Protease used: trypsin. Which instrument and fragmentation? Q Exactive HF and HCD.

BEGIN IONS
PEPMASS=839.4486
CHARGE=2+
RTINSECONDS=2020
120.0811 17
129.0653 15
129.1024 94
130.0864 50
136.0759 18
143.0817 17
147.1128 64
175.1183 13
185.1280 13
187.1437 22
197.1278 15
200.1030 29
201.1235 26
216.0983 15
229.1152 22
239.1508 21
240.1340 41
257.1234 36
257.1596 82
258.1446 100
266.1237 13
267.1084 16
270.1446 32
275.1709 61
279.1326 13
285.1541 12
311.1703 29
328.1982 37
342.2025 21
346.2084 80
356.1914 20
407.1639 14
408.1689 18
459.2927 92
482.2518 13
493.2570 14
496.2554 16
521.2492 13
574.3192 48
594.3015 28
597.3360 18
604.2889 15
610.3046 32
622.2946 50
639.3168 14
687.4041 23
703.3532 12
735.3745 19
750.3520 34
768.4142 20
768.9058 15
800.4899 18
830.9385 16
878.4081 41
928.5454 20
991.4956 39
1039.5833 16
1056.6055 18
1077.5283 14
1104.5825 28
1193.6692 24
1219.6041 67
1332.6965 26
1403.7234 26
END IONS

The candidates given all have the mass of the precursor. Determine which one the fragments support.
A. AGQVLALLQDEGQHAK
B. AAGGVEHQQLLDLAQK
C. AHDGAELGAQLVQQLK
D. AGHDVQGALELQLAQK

Answer: B

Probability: 99%
Explained peaks: internal-AG 129.07, y1-18 129.10, y1-17 130.09, b2 143.08, y1 147.11, internal-LA 185.13, b3 200.10, b4 257.12, y2-18 257.16, y2-17 258.14, internal-HQ 266.12, internal-EH 267.11, y2 275.17, internal-AGGV 285.15, y3-18 328.20, internal-LLD 342.20, y3 346.21, b5 356.19, y4 459.29, b10(2+) 496.26, y5 574.32, a7 594.30, y10(2+) 597.34, b7-18 604.29, b12(2+) 610.30, b7 622.29, y6 687.40, b8 750.35, y14(2+) 768.41, y7 800.49, precursor-17(2+) 830.94, b9 878.41, y8 928.55, b10 991.50, y9-17 1039.58, y9 1056.61, b11 1104.58, y10 1193.67, b12 1219.60, b13 1332.70, b14 1403.72